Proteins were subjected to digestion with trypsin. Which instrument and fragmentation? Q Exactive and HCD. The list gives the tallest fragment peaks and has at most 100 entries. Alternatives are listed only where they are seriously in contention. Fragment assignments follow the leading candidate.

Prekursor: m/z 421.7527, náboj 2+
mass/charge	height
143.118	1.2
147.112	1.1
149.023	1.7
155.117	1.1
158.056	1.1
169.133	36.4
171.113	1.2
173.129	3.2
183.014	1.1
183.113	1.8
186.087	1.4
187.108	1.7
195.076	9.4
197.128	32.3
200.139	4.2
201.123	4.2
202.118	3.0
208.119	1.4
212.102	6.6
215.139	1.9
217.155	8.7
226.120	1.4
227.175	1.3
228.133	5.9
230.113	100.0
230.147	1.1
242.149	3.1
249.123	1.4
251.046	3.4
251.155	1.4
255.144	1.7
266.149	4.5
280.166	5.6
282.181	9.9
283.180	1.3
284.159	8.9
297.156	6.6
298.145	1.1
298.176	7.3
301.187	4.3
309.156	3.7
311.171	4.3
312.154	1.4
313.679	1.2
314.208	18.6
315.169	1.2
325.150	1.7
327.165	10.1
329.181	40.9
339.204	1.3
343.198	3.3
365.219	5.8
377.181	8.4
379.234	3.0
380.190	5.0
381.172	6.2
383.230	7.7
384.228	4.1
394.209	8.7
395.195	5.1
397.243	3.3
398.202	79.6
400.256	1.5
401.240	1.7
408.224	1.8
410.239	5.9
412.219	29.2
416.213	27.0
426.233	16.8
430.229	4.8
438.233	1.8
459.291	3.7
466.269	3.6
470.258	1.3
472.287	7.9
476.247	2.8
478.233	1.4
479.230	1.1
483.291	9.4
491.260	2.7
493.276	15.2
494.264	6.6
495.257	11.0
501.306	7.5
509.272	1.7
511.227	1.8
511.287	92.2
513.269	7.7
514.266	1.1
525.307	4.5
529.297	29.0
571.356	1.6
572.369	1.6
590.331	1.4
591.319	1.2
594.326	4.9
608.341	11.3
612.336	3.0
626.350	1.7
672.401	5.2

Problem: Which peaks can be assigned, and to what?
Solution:
217.155 → y2 +VV
314.208 → y3 +P
230.113 → b2 +TQ
329.181 → b3 +V
416.213 → b4 +S
529.297 → b5 +I
626.350 → b6 +P
212.102 → b2-H2O
311.171 → b3-H2O
312.154 → b3-NH3
398.202 → b4-H2O
511.287 → b5-H2O
608.341 → b6-H2O
202.118 → a2
301.187 → a3
501.306 → a5
169.133 → internal-PV-CO
173.129 → internal-SI-CO
183.113 → internal-SI-H2O
187.108 → internal-VS
197.128 → internal-PV
200.139 → internal-QV-CO
201.123 → internal-SI
228.133 → internal-QV
280.166 → internal-SIP-H2O
297.156 → internal-QVS-H2O
298.176 → internal-SIP
315.169 → internal-QVS
397.243 → internal-VSIP

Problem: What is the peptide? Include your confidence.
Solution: TQVSIPVV
ID confidence: 95%
Other candidates: none

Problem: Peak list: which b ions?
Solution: b2, b3, b4, b5 and b6.

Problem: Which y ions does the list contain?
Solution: y2 and y3.

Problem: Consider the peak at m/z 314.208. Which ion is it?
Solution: m/z 314.208 is assigned as y3, that is, the last 3 residues (PVV), charge 1+.